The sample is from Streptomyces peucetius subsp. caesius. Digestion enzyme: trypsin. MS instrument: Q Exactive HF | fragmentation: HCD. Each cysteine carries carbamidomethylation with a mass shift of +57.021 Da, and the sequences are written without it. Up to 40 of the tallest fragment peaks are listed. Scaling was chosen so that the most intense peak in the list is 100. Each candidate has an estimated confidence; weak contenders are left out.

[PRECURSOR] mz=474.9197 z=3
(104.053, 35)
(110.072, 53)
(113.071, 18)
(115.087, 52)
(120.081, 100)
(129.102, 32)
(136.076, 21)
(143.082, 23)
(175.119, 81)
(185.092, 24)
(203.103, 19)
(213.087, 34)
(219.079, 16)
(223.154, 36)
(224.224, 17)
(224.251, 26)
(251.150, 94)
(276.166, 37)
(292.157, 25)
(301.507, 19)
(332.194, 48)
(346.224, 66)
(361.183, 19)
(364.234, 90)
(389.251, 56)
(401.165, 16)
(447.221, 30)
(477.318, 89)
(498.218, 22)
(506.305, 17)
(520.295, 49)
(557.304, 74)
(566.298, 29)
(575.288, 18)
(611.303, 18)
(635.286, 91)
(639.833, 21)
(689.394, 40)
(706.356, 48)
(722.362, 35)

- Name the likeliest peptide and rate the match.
  HLIIPDVGMDGQK
Confidence: firm, 99%
Alternatives: none in contention

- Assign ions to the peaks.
  - b2, 251.150
- y6, 635.286
- b3, 364.234
- b4, 477.318
- b3-18, 346.224
- imm. H, 110.072
- y3, 332.194
- b6, 689.394
- a2, 223.154
- imm. M, 104.053
- internal PD, 213.087
- y1-18, 129.102
- y4, 447.221
- internal PD-28, 185.092

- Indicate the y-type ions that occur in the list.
  y3, y4 and y6.

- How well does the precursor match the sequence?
  The calculated m/z comes out at 474.9185, for an error of +2.5 ppm.